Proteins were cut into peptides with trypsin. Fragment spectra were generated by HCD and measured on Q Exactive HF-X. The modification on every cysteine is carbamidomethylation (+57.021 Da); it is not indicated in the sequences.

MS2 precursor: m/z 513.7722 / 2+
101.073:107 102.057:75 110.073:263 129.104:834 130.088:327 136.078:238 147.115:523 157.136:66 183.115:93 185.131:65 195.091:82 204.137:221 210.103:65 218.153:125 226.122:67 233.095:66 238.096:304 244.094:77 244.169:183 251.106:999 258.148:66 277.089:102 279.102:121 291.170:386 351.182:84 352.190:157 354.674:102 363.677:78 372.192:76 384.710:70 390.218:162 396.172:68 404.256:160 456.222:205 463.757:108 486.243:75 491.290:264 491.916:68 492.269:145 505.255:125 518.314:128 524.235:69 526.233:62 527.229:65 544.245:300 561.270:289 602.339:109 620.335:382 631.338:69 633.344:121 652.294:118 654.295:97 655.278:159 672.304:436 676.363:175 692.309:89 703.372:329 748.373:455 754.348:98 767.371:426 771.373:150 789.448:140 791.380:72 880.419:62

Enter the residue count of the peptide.
The peptide has 9 residues.

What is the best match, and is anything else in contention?
1. [+43.0058]-GHIEETVAK, 85%

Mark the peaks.
y1-H2O = 129.104, y1 = 147.115, y1-NH3 = 130.088, b2 = 238.096, H immonium = 110.073, y6 = 676.363, y7 = 789.448, y2 = 218.153, precursor-NH3^2 = 505.255, y8^2 = 463.757, b6-H2O = 692.309, b3 = 351.182, E immonium = 102.057, b7-H2O = 791.380, a2 = 210.103

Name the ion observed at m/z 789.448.
m/z 789.448 is identified as y7, representing the last 7 residues (IEETVAK), charge 1+.

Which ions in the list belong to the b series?
b2 and b3.

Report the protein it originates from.
NADH:ubiquinone reductase (non-electrogenic) (RAK27_12665, A0AAW9KBH1, Carnobacterium maltaromaticum), residues 139 to 147.